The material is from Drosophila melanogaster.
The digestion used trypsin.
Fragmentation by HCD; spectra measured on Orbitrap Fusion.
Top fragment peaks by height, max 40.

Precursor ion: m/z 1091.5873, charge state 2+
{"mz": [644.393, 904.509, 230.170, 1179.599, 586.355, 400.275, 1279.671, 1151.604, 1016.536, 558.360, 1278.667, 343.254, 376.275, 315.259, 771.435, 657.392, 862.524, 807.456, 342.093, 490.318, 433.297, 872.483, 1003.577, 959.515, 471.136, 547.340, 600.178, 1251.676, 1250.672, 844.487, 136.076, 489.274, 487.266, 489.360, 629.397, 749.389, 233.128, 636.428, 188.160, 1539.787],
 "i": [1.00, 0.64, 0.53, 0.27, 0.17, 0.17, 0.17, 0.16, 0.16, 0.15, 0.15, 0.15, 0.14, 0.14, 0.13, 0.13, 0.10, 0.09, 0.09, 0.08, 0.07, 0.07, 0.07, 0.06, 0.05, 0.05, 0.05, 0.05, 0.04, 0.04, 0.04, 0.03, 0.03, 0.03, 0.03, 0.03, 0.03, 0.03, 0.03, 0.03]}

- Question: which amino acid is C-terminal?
  Lysine (K)

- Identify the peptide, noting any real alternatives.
  [+229.1629]-IGWANTSGYVPYPGGGK[+229.1629], 99%

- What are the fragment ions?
  - imm(Y), 136.076
- intact tag, 230.170
- a1, 315.259
- b1, 343.254
- y1, 376.275
- b2, 400.275
- y2, 433.297
- y3, 490.318
- y4, 547.340
- a3, 558.360
- b3, 586.355
- a4, 629.397
- y5, 644.393
- b4, 657.392
- b5, 771.435
- y6, 807.456
- a6, 844.487
- b6, 872.483
- y7, 904.509
- b7, 959.515
- y8, 1003.577
- b8, 1016.536
- a9, 1151.604
- b9, 1179.599
- a10, 1250.672
- a10 iso1, 1251.676
- b10, 1278.667
- b10 iso1, 1279.671

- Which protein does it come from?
  Ryanodine receptor (RyR, Q24498), residues 687 to 703.